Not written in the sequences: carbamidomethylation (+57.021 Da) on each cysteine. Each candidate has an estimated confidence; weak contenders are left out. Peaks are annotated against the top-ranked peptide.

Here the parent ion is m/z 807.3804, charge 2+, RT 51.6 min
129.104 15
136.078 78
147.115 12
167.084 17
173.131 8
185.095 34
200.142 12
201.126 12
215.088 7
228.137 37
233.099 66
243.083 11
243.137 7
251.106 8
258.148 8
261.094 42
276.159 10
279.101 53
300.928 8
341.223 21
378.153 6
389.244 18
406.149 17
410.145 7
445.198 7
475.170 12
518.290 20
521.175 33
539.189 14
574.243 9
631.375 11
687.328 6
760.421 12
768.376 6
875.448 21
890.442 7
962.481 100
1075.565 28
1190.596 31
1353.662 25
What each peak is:
| m/z | ion |
|---|---|
| 147.115 | y1 +K |
| 276.159 | y2 +E |
| 389.244 | y3 +L |
| 518.290 | y4 +E |
| 631.375 | y5 +I |
| 760.421 | y6 +E |
| 875.448 | y7 +D |
| 962.481 | y8 +S |
| 1075.565 | y9 +I |
| 1190.596 | y10 +D |
| 1353.662 | y11 +Y |
| 261.094 | b2 +EM |
| 539.189 | b4 +YD |
| 129.104 | y1-H2O |
| 258.148 | y2-H2O |
| 243.083 | b2-H2O |
| 406.149 | b3-H2O |
| 521.175 | b4-H2O |
| 233.099 | a2 |
| 173.131 | int(IS-CO) |
| 201.126 | int(IS) |
| 243.137 | int(EI) |
| 251.106 | int(YD-CO) |
| 279.101 | int(YD) |
| 410.145 | int(MYD) |
| 445.198 | int(ISDE) |
| 136.078 | imm. Y |
Best match: EMYDISDEIELEK (confidence 99%)
Mods: none
Elemental formula: C69H108N14O28S
Calculated monoisotopic mass: 1612.7178 Da
Backbone bonds with an ion: 11 of 12
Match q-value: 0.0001
Taxon: Carnobacterium divergens
Stretches of unproven order: E1-M2

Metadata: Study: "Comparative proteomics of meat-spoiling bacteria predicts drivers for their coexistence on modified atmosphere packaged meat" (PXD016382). The sample: material: bacterial cells; medium: meat simulation medium; time: exponential growth phase. The protease here was trypsin. Spectra from Q Exactive HF-X, fragmentation method HCD.